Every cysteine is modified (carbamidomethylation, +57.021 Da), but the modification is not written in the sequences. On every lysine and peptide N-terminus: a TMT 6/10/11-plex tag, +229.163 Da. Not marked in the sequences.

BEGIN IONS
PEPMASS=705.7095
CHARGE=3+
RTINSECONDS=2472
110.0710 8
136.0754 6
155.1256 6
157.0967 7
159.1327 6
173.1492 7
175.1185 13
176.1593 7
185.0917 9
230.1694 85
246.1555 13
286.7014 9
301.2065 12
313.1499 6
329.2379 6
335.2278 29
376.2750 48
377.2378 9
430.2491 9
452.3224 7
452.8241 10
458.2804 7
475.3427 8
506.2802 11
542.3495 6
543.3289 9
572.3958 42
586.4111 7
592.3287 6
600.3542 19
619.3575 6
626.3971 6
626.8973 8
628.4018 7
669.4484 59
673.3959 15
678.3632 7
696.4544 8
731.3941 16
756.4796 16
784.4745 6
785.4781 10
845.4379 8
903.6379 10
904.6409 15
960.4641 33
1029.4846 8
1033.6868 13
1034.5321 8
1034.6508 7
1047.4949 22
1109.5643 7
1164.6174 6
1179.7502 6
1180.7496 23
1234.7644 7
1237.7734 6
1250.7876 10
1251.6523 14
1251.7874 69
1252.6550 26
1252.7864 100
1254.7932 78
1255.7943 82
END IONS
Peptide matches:
* AELGMNDSPSQSPPVK (prob. 99%)
Elemental formula: C85[13C]8H153N21[15N]2O30S
Theoretical neutral mass: 2114.1083 Da
Mass error: -0.8 ppm
Share of listed intensity explained: 38%
Residues the ladder does not order: P9-Q11
Peak labels:
  376.2750 y1
  475.3427 y2
  572.3958 y3
  286.7014 y3^2+
  669.4484 y4
  335.2278 y4^2+
  756.4796 y5
  301.2065 b1
  430.2491 b2
  543.3289 b3
  600.3542 b4
  731.3941 b5
  845.4379 b6
  960.4641 b7
  1047.4949 b8
  1029.4846 b8-18
  313.1499 internal PSQ
  230.1694 cleaved tag

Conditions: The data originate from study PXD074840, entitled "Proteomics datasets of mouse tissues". organism=Mus musculus. Protease: trypsin. The spectra come from Orbitrap Exploris 240, and fragmentation was by HCD.